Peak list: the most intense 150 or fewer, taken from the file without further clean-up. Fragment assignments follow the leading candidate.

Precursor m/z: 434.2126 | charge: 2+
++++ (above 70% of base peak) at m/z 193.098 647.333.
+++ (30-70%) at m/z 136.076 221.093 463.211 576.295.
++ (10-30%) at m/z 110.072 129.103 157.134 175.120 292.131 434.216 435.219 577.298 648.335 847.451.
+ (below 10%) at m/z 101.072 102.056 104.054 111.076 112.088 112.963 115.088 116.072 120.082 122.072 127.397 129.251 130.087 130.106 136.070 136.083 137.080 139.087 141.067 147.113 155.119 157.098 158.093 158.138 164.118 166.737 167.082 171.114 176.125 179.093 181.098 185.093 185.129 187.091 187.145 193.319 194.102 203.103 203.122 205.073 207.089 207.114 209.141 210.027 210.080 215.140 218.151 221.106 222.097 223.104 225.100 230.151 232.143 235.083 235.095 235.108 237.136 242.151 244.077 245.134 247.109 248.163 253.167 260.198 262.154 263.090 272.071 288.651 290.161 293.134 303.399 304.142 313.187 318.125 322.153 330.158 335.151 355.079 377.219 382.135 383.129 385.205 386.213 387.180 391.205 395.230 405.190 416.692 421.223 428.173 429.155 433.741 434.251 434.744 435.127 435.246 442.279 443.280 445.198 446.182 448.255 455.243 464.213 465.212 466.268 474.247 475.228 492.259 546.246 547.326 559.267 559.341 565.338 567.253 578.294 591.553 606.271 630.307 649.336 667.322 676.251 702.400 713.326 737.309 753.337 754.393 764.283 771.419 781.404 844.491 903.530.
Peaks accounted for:
* 101.072 = imm Q
* 112.088 = imm R-NH3
* 136.076 = imm Y
* 137.080 = imm Y 13C
* 157.134 = int AI-CO
* 158.093 = y1-NH3
* 158.138 = int AI-CO 13C
* 175.120 = y1
* 176.125 = y1 13C
* 185.129 = int AI
* 193.098 = a2
* 194.102 = a2 13C
* 207.114 = int YA-CO
* 221.093 = b2
* 222.097 = b2 13C
* 235.108 = int YA
* 242.151 = int IQ
* 288.651 = y4++
* 292.131 = b3
* 293.134 = b3 13C
* 313.187 = int AIQ
* 318.125 = y2-NH3
* 335.151 = y2
* 434.216 = precursor++
* 445.198 = y3-H2O
* 446.182 = y3-NH3
* 463.211 = y3
* 464.213 = y3 13C
* 465.212 = y3 13C2
* 559.267 = y4-NH3
* 576.295 = y4
* 577.298 = y4 13C
* 630.307 = y5-NH3
* 647.333 = y5
* 648.335 = y5 13C
* 649.336 = y5 13C2
Possible sequences: {"GYAIQC(+57.02)R": "secure"}
Modified residues: carbamidomethylation on C6 | Chemical formula: C36H58N12O11S | Calculated mass: 866.4069 Da | Mass error: +4.3 ppm | Matched intensity: 68% | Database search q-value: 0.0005 | Source protein: Pyruvate carboxylase (Pcb, Q0E9E2) | Taxon: Drosophila melanogaster

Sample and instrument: Species: Drosophila melanogaster. The digesting enzyme was trypsin. Acquired with HCD fragmentation.